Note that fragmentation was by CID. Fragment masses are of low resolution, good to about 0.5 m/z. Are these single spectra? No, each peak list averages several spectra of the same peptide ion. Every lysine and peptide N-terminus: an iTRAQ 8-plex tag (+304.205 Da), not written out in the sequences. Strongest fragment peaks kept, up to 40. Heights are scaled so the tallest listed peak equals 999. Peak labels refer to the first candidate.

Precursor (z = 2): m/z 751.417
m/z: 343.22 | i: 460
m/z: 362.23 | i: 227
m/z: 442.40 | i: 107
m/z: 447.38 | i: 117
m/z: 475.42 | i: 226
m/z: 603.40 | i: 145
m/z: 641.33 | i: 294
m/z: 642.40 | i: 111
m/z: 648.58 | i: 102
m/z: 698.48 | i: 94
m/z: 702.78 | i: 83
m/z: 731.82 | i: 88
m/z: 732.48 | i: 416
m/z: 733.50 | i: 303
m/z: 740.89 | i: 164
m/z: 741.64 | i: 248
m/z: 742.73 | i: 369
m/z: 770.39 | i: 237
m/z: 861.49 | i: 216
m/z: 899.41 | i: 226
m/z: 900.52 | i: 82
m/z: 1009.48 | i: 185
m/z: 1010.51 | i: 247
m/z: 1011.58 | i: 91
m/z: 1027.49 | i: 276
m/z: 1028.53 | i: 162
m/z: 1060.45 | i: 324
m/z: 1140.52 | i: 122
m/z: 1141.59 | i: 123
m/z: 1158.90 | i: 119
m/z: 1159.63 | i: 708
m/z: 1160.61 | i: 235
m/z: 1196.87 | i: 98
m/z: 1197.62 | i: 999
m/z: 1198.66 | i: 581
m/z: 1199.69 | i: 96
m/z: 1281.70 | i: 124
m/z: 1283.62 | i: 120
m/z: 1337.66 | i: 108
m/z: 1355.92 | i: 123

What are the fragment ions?
343.22 [y3] | 362.23 [b1] | 442.40 [y4] | 447.38 [a2] | 475.42 [b2] | 603.40 [b3] | 641.33 [y6] | 642.40 [y6 iso1] | 732.48 [b4] | 742.73 [p-H2O 2+] | 770.39 [y7] | 861.49 [b5] | 899.41 [y8] | 900.52 [y8 iso1] | 1009.48 [y9-H2O] | 1010.51 [y9-NH3] | 1011.58 [y9-NH3 iso1] | 1027.49 [y9] | 1028.53 [y9 iso1] | 1060.45 [b7] | 1140.52 [y10] | 1141.59 [b8-H2O] | 1159.63 [b8] | 1160.61 [b8 iso1]

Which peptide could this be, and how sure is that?
GIQEEQAVPAR 99%

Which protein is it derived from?
DNA-directed RNA polymerase subunit beta (rpoB, P50546), residues 492 to 502.